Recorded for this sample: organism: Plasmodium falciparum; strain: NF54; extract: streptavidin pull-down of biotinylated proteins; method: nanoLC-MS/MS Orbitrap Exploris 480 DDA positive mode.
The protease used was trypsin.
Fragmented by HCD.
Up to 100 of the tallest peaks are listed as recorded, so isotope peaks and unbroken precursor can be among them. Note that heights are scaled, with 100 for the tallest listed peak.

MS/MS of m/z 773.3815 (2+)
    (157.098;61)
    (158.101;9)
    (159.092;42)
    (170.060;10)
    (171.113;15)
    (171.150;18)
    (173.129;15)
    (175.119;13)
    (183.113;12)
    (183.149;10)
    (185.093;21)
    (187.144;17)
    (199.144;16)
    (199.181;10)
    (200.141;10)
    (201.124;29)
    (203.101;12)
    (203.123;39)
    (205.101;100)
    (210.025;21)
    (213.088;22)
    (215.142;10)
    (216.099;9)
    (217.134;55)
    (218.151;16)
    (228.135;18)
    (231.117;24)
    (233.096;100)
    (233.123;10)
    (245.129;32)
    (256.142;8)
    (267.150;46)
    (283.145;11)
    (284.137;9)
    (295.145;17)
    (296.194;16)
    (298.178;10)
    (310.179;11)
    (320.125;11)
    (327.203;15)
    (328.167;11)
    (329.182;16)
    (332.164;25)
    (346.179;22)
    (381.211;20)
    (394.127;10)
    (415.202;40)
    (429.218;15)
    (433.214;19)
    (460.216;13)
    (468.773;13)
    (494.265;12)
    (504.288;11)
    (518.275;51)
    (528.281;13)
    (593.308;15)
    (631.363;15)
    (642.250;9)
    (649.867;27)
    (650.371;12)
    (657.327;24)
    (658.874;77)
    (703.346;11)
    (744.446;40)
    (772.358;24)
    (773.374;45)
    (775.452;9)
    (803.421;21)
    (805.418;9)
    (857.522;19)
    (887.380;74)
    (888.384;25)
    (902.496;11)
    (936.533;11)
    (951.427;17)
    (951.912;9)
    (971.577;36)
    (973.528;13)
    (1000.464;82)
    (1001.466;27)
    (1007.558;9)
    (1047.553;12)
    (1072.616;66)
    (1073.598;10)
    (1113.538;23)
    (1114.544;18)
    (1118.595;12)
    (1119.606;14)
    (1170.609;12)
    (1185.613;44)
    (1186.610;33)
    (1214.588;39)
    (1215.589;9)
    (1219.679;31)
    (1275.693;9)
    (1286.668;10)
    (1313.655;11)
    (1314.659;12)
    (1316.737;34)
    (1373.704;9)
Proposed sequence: TMVTIIN[Deamidated]DYFEAK
How sure: probable
Mods: deamidation on N7 | Chemical formula: C70H108N14O23S | Calculated mass: 1544.7432 Da | Bonds covered: 8 of 12
Fragment ions:
205.101	a_2
233.096	b_2
1000.464	y_8
887.380	y_7
415.202	b_4-H2O
1214.588	y_10
201.124	y_2-NH3
1001.466	y_8 isotope
332.164	b_3
888.384	y_7 isotope
657.327	y_5
1113.538	y_9
433.214	b_4
1114.544	y_9 isotope
329.182	y_3-H2O
218.151	y_2
528.281	b_5-H2O
494.265	y_4
1314.659	y_11 isotope
1313.655	y_11
394.127	internal N[Deamidated]DY
200.141	y_2-H2O
1215.589	y_10 isotope